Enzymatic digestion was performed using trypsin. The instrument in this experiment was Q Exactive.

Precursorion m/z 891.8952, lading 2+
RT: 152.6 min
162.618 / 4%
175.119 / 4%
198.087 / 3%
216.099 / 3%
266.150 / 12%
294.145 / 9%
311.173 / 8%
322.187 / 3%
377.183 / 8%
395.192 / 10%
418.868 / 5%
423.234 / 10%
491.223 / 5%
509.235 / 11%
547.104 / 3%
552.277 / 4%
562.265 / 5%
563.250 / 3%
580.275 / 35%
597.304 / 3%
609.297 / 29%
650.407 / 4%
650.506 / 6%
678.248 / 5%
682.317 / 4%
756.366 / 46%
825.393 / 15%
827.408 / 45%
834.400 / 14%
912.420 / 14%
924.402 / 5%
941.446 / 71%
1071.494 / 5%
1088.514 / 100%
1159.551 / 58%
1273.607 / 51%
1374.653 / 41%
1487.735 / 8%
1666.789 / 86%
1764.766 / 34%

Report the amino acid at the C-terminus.
Arginine, symbol R.

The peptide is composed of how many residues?
The peptide has 15 residues.

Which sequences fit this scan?
1. QS[Phospho]LTNAFNAFGETFR (99%)

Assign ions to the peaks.
- 175.119: y1
- 198.087: b2-H3PO4
- 216.099: int TN
- 311.173: b3-H3PO4
- 322.187: y2
- 423.234: y3
- 552.277: y4
- 580.275: y10++
- 597.304: b6-H3PO4
- 609.297: y5
- 678.248: b6-NH3
- 756.366: y6
- 827.408: y7
- 941.446: y8
- 1071.494: y9-NH3
- 1088.514: y9
- 1159.551: y10
- 1374.653: y12
- 1487.735: y13

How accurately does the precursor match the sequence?
Error in ppm: -0.9 (calculated m/z 891.8960).